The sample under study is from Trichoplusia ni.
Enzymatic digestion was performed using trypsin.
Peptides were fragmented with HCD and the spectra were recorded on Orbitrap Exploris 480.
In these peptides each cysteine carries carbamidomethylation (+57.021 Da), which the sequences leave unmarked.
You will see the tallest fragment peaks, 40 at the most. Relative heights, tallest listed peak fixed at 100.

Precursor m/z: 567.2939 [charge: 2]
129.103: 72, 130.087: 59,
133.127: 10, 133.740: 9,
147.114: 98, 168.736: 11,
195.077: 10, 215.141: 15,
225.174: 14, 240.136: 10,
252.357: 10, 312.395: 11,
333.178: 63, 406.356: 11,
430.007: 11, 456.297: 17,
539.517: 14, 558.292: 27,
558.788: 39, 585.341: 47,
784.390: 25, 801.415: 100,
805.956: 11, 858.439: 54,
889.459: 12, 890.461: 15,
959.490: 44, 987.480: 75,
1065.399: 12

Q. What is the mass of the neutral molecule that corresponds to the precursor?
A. In daltons, 1132.573, from (m/z − 1.00728) × 2.

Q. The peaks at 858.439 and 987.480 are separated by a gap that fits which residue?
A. A gap of 129.041 fits glutamate (E), residue mass 129.043.

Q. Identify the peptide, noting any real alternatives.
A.
* RISVETDGEK [99%]

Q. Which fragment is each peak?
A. b7 at 801.415 | y1 at 147.114 | b9 at 987.480 | y1-H2O at 129.103 | y3 at 333.178 | y1-NH3 at 130.087 | b8 at 858.439 | b5 at 585.341 | a9 at 959.490 | parent-NH3^2+ at 558.788 | parent-H2O^2+ at 558.292 | b7-NH3 at 784.390 | b4 at 456.297

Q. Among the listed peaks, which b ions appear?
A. b4, b5, b7, b8 and b9.

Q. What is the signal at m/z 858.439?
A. The annotation at m/z 858.439 is b8, which stands for the first 8 residues (RISVETDG), charge 1+.

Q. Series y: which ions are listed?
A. y1 and y3.

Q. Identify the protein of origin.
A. rRNA 2'-O-methyltransferase fibrillarin (LOC113505088, A0A7E5WRK5), residues 128 to 137.